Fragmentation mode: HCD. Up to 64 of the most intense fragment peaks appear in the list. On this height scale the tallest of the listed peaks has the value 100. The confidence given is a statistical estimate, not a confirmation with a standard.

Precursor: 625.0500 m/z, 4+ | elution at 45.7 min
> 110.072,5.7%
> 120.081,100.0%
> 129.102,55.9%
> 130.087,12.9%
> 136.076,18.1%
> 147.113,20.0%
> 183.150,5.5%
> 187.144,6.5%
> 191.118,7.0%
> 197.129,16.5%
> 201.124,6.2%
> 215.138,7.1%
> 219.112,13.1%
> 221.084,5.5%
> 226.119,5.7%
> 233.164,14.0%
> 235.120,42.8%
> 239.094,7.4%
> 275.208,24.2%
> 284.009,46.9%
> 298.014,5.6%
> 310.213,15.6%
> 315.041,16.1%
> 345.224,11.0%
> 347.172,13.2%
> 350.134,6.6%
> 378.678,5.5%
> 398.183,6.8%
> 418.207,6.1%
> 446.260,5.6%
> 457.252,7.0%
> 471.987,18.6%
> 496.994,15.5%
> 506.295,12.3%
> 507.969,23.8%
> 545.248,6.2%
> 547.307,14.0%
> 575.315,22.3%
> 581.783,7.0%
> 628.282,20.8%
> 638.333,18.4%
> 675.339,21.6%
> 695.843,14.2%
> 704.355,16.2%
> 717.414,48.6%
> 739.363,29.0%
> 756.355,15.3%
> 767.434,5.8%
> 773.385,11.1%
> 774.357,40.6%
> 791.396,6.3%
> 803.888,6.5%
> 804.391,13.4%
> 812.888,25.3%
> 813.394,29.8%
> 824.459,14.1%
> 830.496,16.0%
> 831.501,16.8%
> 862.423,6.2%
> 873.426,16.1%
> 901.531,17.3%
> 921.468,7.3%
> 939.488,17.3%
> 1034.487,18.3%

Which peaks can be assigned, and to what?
{"147.113": "y1+", "275.208": "y2+", "704.355": "y6+", "791.396": "y7+", "1034.487": "y9+", "581.783": "y10++", "638.333": "y11++", "695.843": "y12++", "739.363": "y13++", "812.888": "y14++", "862.423": "y15++", "235.120": "b2+", "398.183": "b3+", "545.248": "b4+", "774.357": "b6+", "873.426": "b7+", "129.102": "y1-H2O+", "130.087": "y1-NH3+", "773.385": "y7-H2O+", "803.888": "y14-H2O++", "804.391": "y14-NH3++", "628.282": "b5-H2O+", "756.355": "b6-H2O+", "378.678": "b6-H2O++", "350.134": "int FSD", "110.072": "Imm-H", "120.081": "Imm-F", "136.076": "Imm-Y", "813.394": "y14++ M+1"}

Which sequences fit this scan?
PHYFTQVFSDLKNESGQEDKK (90%)